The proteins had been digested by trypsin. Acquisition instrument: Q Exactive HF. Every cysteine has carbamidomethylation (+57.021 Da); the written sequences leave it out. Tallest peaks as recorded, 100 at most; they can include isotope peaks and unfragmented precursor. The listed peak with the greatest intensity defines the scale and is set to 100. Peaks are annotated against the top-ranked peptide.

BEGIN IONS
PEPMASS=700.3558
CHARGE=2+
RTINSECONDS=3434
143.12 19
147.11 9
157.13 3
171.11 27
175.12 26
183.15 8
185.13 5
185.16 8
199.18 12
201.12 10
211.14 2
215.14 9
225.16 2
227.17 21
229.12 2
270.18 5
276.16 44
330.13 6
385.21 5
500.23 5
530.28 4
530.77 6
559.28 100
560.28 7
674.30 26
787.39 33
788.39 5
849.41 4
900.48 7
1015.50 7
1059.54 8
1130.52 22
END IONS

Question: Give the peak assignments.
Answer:
175.12 → y1 +R
276.16 → y2 +T
559.28 → y5 +PAD
674.30 → y6 +D
787.39 → y7 +I
900.48 → y8 +I
1015.50 → y9 +D
1130.52 → y10 +D
171.11 → b2 +GL
270.18 → b3 +V
385.21 → b4 +D
500.23 → b5 +D
143.12 → a2
199.18 → int II-28
201.12 → int DI-28
227.17 → int II
229.12 → int DI
330.13 → int VDD
560.28 → y5 13C
788.39 → y7 13C

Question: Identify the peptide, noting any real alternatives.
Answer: {"GLVDDIIDPADTR": "99%"}

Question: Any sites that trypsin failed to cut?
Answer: There are none.

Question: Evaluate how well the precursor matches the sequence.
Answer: Referenced to the computed m/z of 700.3568, the error is -1.4 ppm.

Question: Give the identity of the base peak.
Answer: m/z 559.28 corresponds to y5, i.e. the last 5 residues (PADTR), charge 1+.